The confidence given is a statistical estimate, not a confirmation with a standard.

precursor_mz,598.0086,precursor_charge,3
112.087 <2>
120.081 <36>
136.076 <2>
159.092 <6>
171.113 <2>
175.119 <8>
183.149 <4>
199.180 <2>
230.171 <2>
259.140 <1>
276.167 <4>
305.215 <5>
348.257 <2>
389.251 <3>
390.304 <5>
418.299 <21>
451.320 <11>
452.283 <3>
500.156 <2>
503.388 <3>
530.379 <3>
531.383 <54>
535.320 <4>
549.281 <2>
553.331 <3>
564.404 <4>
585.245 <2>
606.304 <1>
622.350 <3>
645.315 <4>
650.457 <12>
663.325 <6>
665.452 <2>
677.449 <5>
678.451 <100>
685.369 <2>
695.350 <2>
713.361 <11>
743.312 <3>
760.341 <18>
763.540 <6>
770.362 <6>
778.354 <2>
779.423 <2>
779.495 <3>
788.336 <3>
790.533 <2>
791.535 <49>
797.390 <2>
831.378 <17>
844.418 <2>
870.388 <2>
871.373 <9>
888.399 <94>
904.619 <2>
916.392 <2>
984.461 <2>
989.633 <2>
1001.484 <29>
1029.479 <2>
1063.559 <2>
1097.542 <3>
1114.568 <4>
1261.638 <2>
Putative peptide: (tmtpro)-LLFLLGAD(-h2o)GGC(cam)ITR - highly likely, 90%
Calculated monoisotopic mass: 1791.0038 Da | Intensity explained: 83% | Bonds covered: 13 of 13 | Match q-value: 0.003 | Taxon: Rattus norvegicus | Observed mass: 1791.004 Da | Stretches of unproven order: none
Ions assigned: 678.451 b(3) | 888.399 y(9) | 531.383 b(2) | 791.535 b(4) | 120.081 imm(F) | 1001.484 y(10) | 418.299 b(1) | 760.341 y(7) | 831.378 y(8) | 650.457 a(3) | 871.373 y(9)-NH3 | 175.119 y(1) | 763.540 a(4) | 663.325 y(6) | 390.304 a(1) | 305.215 cleaved tag | 276.167 y(2) | 645.315 y(6)-H2O | 1114.568 y(11) | 1097.542 y(11)-NH3 | 503.388 a(2) | 389.251 y(3) | 743.312 y(7)-NH3 | 549.281 y(4) | 171.113 int. LG | 1261.638 y(12) | 870.388 y(9)-H2O | 904.619 b(5) | 984.461 y(10)-NH3 | 112.087 imm(R-NH3) | 606.304 y(5) | 259.140 y(2)-NH3

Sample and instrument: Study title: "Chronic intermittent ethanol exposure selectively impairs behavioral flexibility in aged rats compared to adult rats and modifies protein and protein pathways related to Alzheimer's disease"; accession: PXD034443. Species sampled: Rattus norvegicus. Cleavage enzyme: trypsin. Recorded on Q Exactive HF.